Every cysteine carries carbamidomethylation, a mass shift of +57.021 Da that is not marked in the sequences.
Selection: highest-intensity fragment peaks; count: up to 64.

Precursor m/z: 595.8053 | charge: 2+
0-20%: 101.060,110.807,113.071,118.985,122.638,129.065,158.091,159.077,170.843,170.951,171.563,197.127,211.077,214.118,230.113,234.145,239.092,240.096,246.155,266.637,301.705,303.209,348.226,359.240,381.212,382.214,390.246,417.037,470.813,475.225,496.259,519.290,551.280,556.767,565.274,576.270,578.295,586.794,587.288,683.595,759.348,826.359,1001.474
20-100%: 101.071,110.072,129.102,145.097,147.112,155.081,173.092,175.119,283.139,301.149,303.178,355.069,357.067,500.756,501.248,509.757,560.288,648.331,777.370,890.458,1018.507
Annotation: y1 +R (175.119), y2 +K (303.209), y3 +S (390.246), y4 +E (519.290), y5 +E (648.331), y6 +E (777.370), y7 +L (890.458), y8 +Q (1018.507), y8²⁺ (509.757), y9²⁺ +T (560.288), b2 +AT (173.092), b3 +Q (301.149), y1-NH3 (158.091), y6-H2O (759.348), y8-NH3 (1001.474), y8-H2O²⁺ (500.756), y8-NH3²⁺ (501.248), y9-H2O²⁺ (551.280), b2-H2O (155.081), b3-H2O (283.139), a2 (145.097), p-H2O²⁺ (586.794), p-NH3²⁺ (587.288), internal-TQ (230.113), imm. Q (101.071)
Interpretation: ATQLEEESKR, probability 99%
Modified residues: none; Calculated mass: 1189.5939 Da; Precursor error: +1.8 ppm; Share of listed intensity explained: 63%; Cleavages seen: 9 of 9; Source protein: Zn-dependent PLC domain-containing protein (AXG93_3242s1490, A0A176WK08); Measured neutral mass: 1189.596 Da

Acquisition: The biological material was derived from Marchantia polymorpha. Sample details: run type: fraction series; material: thallus with rhizoids; pooled conditions: Tak-1, Tak-2, Mpfer-1, Mpmri-1; extract: strong cation exchange fractionation; fraction: SCX fraction 7. Proteolysis: trypsin. Peptides were fragmented with HCD and the spectra were recorded on Q Exactive Plus.